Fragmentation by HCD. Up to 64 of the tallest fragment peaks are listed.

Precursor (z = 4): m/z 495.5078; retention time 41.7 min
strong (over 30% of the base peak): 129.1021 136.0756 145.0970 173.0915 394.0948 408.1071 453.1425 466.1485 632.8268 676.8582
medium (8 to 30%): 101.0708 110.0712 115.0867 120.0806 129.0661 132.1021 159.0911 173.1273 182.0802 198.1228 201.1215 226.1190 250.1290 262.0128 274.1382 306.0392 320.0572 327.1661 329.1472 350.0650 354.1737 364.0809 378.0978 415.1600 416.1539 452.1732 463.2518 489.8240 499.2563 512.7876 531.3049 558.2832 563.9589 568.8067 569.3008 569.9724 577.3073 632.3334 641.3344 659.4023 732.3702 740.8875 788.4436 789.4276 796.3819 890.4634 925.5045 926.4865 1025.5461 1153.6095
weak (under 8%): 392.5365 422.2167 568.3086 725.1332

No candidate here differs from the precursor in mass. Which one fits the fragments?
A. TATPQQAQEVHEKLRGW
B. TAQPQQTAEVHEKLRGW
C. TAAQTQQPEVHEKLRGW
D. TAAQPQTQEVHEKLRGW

A; TATPQQAQEVHEKLRGW. Compare the matched b and y ions: 15 for A, 9 for B, 9 for C and 10 for D.

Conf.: confident
Peak labels:
ion	m/z
y10-NH3++	632.8268
y11++	676.8582
a2	145.0970
b2	173.0915
y10-H2O++	632.3334
y7++	463.2518
y6	788.4436
y12-NH3++	732.3702
immonium H	110.0712
y14+++	569.3008
y10++	641.3344
y12++	740.8875
y8++	512.7876
immonium Q	101.0708
y9++	577.3073
y7	925.5045
y5	659.4023
int(TPQ)	327.1661
immonium W	159.0911
y4	531.3049
b3	274.1382
y9-NH3++	568.8067
int(AQE)	329.1472
y9	1153.6095
b5	499.2563
y9-H2O++	568.3086